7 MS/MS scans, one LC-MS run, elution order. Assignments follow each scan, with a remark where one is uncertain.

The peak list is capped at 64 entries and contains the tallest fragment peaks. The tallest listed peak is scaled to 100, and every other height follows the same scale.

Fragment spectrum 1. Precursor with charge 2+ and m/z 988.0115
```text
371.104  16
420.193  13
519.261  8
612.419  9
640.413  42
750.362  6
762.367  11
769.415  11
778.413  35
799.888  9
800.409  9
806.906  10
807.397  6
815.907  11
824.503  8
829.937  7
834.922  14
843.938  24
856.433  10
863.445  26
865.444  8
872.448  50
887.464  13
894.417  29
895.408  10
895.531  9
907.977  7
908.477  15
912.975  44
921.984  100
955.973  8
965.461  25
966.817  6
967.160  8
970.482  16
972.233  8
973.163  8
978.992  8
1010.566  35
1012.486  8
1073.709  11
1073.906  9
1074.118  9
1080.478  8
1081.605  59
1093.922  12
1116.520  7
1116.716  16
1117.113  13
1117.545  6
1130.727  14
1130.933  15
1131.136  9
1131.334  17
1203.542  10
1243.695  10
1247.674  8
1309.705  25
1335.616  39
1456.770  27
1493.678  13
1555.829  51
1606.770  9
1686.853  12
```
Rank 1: RVIISAPSADAPMFVMGVN, 99%
Peak assignments: y4 420.19, y5 519.26, a6 612.42, b6 640.41, b15-H2O 2+ 769.42, b15 2+ 778.41, b8 824.50, b16-H2O 2+ 834.92, b16 2+ 843.94, b17-H2O 2+ 863.45, b17 2+ 872.45, y8 894.42, b9 895.53, b18-H2O 2+ 912.98, b18 2+ 921.98, y9 965.46, parent-H2O 2+ 978.99, b10 1010.57, y10 1080.48, b11 1081.61, b13 1309.71, y13 1335.62, b14 1456.77, y15 1493.68, b15 1555.83, y16 1606.77, b16 1686.85

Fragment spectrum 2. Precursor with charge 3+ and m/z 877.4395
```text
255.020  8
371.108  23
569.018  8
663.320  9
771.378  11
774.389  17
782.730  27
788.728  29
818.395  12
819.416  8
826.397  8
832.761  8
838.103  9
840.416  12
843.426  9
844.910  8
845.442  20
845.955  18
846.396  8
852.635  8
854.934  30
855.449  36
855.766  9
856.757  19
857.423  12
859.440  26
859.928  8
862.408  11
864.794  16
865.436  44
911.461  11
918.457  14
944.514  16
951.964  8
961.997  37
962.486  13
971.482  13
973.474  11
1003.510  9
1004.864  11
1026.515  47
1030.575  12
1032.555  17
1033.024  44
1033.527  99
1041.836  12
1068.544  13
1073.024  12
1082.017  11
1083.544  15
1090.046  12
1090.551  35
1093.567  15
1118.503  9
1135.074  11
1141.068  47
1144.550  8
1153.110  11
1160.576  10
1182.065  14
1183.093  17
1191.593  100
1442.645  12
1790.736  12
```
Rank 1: TFTTQETITNAETAKEWFLQ[Deamidated]AAK, 45% or TFTTQETITN[Deamidated]AETAKEWFLQAAK, 35%
Too few site-determining ions to place the modification firmly.
Peak assignments (top candidate): b15 2+ 819.42, y15 2+ 854.93, y16 2+ 911.46, y17 2+ 962.00, y18 2+ 1026.52, y19-NH3 2+ 1082.02, y19 2+ 1090.55, y20 2+ 1141.07, y21-NH3 2+ 1183.09, y21 2+ 1191.59

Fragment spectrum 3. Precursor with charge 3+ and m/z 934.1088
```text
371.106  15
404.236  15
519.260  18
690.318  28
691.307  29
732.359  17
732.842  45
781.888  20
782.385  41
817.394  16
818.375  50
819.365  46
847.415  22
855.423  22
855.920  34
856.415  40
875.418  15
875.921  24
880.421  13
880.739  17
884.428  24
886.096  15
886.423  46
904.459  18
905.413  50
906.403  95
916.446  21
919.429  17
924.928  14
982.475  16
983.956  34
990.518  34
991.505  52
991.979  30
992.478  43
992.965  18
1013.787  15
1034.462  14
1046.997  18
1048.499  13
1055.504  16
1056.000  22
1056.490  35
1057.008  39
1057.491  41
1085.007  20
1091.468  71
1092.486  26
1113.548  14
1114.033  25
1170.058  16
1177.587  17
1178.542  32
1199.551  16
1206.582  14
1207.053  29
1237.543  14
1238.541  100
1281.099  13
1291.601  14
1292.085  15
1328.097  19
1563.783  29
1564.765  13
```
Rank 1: SGPFGQIFRPDNFVFGQSGAGN[Deamidated]N[Deamidated]WAK, 60% or SGPFGQIFRPDNFVFGQ[Deamidated]SGAGNN[Deamidated]WAK, 30% or SGPFGQIFRPDNFVFGQ[Deamidated]SGAGN[Deamidated]NWAK, 5%
Too few site-determining ions to place the modification firmly.
Peak assignments (top candidate): y3 404.24, y4 519.26, y6 691.31, b13 2+ 732.36, b14 2+ 781.89, b8-NH3 817.39, y8 819.37, b15 2+ 855.42, b15 2+ isotope 855.92, b15 2+ 2nd isotope 856.42, b16-NH3 2+ 875.42, b16-NH3 2+ isotope 875.92, y24 3+ 886.10, y9 906.40, b18-H2O 2+ 982.48, y18 2+ 983.96, b9 990.52, y10 1034.46, b20-NH3 2+ 1047.00, y19-H2O 2+ 1048.50, b20 2+ 1055.50, b20 2+ isotope 1056.00, y19 2+ 1057.49, y11 1091.47, y20 2+ 1114.03, y22 2+ 1206.58, y12 1238.54, b24 2+ 1292.09

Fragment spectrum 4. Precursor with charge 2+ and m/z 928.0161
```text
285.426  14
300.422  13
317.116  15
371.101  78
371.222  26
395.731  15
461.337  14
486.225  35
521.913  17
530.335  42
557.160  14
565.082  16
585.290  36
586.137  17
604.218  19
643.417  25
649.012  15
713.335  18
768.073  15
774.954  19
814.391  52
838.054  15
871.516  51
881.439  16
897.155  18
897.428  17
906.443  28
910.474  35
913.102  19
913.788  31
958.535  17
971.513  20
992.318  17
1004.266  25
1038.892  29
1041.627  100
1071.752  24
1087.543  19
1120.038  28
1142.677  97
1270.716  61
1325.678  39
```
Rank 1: ADVEAVQTGLDLLEILR, 90%
Peak assignments: b5 486.23, y4 530.34, b6 585.29, y5 643.42, b7 713.34, b8 814.39, y7 871.52, y9 1041.63, y10 1142.68, y11 1270.72, b13 1325.68

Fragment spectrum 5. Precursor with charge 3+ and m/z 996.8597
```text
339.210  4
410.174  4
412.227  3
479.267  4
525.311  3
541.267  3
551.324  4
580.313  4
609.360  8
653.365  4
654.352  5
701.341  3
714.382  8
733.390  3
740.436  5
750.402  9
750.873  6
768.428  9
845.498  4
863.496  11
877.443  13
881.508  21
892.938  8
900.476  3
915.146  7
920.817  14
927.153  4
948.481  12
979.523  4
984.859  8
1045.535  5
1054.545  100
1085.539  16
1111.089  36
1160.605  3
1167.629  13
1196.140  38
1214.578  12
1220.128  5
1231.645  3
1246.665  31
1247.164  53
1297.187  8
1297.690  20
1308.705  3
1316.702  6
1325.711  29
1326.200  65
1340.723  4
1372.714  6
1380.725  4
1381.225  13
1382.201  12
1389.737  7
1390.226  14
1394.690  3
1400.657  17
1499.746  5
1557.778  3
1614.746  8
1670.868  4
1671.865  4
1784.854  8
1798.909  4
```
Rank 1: PLQGTTGLIPLLGIDVWEHAYYLQYK, 90%
Peak assignments: b5-H2O 479.27, y4 551.32, b6-H2O 580.31, int(PLLGID) 609.36, y5 714.38, b8 768.43, b9-H2O 863.50, y6 877.44, b9 881.51, y14 2+ 892.94, y7 948.48, y17-H2O 2+ 1045.54, y17 2+ 1054.55, y8 1085.54, y18 2+ 1111.09, y19 2+ 1167.63, y20 2+ 1196.14, y9 1214.58, y21 2+ 1246.67, y21 2+ isotope 1247.16, y22 2+ 1297.19, y22 2+ isotope 1297.69, y23-H2O 2+ 1316.70, y23 2+ 1325.71, y24-H2O 2+ 1380.73, y24-NH3 2+ 1381.23, y24 2+ 1389.74, y10 1400.66, y11 1499.75, y12 1614.75, y14 1784.85

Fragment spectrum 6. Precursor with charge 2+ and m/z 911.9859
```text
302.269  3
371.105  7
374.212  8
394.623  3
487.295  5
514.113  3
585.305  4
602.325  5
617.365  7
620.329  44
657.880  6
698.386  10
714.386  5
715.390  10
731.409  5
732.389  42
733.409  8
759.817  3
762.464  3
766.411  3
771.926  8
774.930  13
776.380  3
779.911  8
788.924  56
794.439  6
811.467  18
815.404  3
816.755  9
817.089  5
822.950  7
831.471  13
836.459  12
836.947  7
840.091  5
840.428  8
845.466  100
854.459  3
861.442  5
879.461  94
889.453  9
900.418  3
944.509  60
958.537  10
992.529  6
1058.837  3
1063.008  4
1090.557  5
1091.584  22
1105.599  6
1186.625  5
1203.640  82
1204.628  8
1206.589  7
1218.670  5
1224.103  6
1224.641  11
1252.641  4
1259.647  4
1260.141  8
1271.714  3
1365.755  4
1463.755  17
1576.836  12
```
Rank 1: FKLDLDFPNLPYLLD, 99%
Peak assignments: int(PNLPY) 585.31, b10 2+ 602.33, b5 617.37, y5 620.33, int(PNLPYL) 698.39, b6-H2O 714.39, b6 732.39, y6 733.41, b13-H2O 2+ 779.91, b13 2+ 788.92, b14-H2O 2+ 836.46, b14-NH3 2+ 836.95, b14 2+ 845.47, b7-H2O 861.44, b7 879.46, y8 944.51, b9 1090.56, y9 1091.58, b10 1203.64, b12 1463.76, b13 1576.84

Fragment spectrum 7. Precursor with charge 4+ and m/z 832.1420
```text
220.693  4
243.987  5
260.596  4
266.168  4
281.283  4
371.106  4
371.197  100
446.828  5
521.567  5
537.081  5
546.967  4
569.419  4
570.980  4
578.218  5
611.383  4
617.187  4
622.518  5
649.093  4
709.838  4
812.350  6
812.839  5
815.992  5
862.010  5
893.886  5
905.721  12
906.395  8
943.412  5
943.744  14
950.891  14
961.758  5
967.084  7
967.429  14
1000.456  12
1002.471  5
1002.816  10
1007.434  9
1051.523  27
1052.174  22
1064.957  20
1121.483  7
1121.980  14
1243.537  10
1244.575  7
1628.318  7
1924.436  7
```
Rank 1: VDIVAINDPFIDLNYMVYM[Oxidation]FQ[Deamidated]YDSTHGK, 60% or VDIVAINDPFIDLNYM[Oxidation]VYMFQ[Deamidated]YDSTHGK, 15%
Too few site-determining ions to place the modification firmly.
Peak assignments (top candidate): b6 611.38, y13 2+ 812.35, y14 2+ 893.89, y22 3+ 905.72, y23 3+ 943.41, y23 3+ isotope 943.74, y15 2+ 950.89, y24 3+ 967.08, y16 2+ 1007.43, y17 2+ 1064.96, y18 2+ 1121.48, y18 2+ isotope 1121.98, y20 2+ 1243.54

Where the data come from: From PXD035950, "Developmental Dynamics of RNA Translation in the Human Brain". Sample species: Homo sapiens. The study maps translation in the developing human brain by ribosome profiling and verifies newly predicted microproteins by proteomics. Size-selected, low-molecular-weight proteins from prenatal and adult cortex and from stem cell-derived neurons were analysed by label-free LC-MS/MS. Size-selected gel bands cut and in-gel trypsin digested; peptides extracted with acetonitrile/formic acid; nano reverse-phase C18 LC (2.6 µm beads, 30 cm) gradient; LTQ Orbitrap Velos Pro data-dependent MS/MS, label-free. The protein sample was treated with trypsin for digestion. Spectra were recorded on LTQ Orbitrap Velos using CID fragmentation.